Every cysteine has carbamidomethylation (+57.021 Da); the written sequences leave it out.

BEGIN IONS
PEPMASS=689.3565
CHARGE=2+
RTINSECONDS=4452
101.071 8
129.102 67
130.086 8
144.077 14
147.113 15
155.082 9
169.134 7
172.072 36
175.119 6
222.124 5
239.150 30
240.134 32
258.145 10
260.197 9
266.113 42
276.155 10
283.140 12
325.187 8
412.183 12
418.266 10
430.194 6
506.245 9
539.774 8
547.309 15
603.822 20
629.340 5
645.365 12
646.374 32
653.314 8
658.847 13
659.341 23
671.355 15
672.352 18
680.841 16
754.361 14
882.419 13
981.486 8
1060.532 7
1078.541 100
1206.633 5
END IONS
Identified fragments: 147.11 -> y1 | 276.16 -> y2 | 506.25 -> y4 | 653.31 -> y5 | 754.36 -> y6 | 882.42 -> y7 | 981.49 -> y8 | 1078.54 -> y9 | 539.77 -> y9(2+) | 1206.63 -> y10 | 603.82 -> y10(2+) | 172.07 -> b1 | 129.10 -> y1-H2O | 130.09 -> y1-NH3 | 258.15 -> y2-H2O | 1060.53 -> y9-H2O | 283.14 -> b2-NH3 | 144.08 -> a1 | 680.84 -> precursor-NH3(2+) | 325.19 -> int(PVQ) | 101.07 -> imm(Q)
First choice: [Carbamyl]-QKPVQTFTEEK, 0.99
Mods: carbamylation on the N-terminus | Share of listed intensity explained: 57% | Backbone bonds with an ion: 9 of 10 | Protein match: Tropomodulin-3 (TMOD3, Q9NYL9) | Species: Homo sapiens | Neutral mass: 1376.698 Da | Residues whose order the peaks leave open: T8-E9

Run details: The sample was sourced from Homo sapiens. Sample conditions: material: cell line; strain: KURAMOCHI. The protein sample was treated with trypsin for digestion. The technique used to fragment the peptides was HCD.